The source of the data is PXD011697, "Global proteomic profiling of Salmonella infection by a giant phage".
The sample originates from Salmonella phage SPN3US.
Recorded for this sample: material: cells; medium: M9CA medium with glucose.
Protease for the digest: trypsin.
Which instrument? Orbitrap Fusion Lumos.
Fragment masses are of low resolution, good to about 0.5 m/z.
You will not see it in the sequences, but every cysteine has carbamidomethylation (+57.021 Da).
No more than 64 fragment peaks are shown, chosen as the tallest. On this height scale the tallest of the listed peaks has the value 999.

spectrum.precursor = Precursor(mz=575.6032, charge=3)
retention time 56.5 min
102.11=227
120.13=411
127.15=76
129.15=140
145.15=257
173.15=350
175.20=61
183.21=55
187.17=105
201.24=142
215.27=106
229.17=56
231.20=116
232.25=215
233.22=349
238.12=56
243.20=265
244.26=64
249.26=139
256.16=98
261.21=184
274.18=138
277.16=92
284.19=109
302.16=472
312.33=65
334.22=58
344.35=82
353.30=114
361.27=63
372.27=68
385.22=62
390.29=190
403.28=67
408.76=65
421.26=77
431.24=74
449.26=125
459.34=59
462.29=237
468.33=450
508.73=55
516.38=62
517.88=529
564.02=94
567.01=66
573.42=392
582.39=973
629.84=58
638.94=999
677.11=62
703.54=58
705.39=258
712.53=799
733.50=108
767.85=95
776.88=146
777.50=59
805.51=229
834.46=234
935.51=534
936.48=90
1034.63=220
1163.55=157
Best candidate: N[+0.9840]GEFIEVTEKDTEGR (probable)
Calculated monoisotopic mass: 1723.7901 Da
Precursor mass error: -1.3 ppm
Precursor neutral mass: 1723.788 Da
Peak identities:
- immonium F, 120.13
- a2, 145.15
- b2, 173.15
- y1, 175.20
- y2-NH3, 215.27
- y2, 232.25
- a3, 274.18
- b3-H2O, 284.19
- b3, 302.16
- y6²⁺, 353.30
- y3, 361.27
- y7-H2O²⁺, 408.76
- a4, 421.26
- b4-H2O, 431.24
- b4, 449.26
- y8-H2O²⁺, 459.34
- y4, 462.29
- y8²⁺, 468.33
- y9²⁺, 517.88
- y10-H2O²⁺, 573.42
- y10²⁺, 582.39
- y11-H2O²⁺, 629.84
- y11²⁺, 638.94
- y12-H2O²⁺, 703.54
- y6, 705.39
- y12²⁺, 712.53
- y13²⁺, 776.88
- y14²⁺, 805.51
- y7, 834.46
- y8, 935.51
- y8+i, 936.48
- y9, 1034.63
- y10, 1163.55